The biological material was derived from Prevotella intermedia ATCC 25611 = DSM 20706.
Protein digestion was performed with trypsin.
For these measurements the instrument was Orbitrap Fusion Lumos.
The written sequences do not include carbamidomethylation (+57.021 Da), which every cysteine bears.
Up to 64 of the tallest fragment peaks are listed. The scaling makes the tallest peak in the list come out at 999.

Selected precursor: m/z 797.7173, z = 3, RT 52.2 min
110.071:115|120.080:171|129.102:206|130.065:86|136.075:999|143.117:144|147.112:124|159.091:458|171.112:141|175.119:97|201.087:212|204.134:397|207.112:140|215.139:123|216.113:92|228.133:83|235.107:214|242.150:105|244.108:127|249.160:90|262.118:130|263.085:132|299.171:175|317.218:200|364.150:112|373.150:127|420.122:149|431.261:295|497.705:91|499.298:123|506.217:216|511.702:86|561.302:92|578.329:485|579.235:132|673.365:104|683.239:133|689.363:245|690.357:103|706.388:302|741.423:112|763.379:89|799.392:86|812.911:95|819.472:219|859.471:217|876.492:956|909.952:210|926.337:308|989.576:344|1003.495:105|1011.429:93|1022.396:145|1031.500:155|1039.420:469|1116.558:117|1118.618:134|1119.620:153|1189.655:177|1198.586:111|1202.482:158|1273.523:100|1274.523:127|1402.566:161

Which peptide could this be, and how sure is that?
GWDSHDNNLYAELGLQFNLGK
Chance of being right: 99%

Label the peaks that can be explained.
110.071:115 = imm. H|120.080:171 = imm. F|129.102:206 = y1-H2O|130.065:86 = none|136.075:999 = imm. Y|143.117:144 = internal LG-CO|147.112:124 = y1|159.091:458 = imm. W|171.112:141 = internal LG|175.119:97 = none|201.087:212 = internal AE|204.134:397 = y2|207.112:140 = internal YA-CO|215.139:123 = none|216.113:92 = a2|228.133:83 = internal NL|235.107:214 = internal YA|242.150:105 = internal LQ|244.108:127 = b2|249.160:90 = none|262.118:130 = internal FN|263.085:132 = none|299.171:175 = internal GLQ|317.218:200 = y3|364.150:112 = internal YAE|373.150:127 = none|420.122:149 = none|431.261:295 = y4|497.705:91 = none|499.298:123 = none|506.217:216 = none|511.702:86 = b9-NH3++|561.302:92 = y5-NH3|578.329:485 = y5|579.235:132 = none|673.365:104 = none|683.239:133 = none|689.363:245 = y6-NH3|690.357:103 = none|706.388:302 = y6|741.423:112 = none|763.379:89 = none|799.392:86 = none|812.911:95 = none|819.472:219 = y7|859.471:217 = y8-NH3|876.492:956 = y8|909.952:210 = none|926.337:308 = b8|989.576:344 = y9|1003.495:105 = none|1011.429:93 = a9|1022.396:145 = b9-NH3|1031.500:155 = none|1039.420:469 = b9|1116.558:117 = none|1118.618:134 = y10|1119.620:153 = y10 13C|1189.655:177 = y11|1198.586:111 = none|1202.482:158 = b10|1273.523:100 = b11|1274.523:127 = b11 13C|1402.566:161 = b12

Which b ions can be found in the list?
b2, b8, b9, b10, b11 and b12.

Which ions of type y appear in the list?
y1, y2, y3, y4, y5, y6, y7, y8, y9, y10 and y11.

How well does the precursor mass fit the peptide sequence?
theoretical_mz=797.7170; error=+0.4 ppm.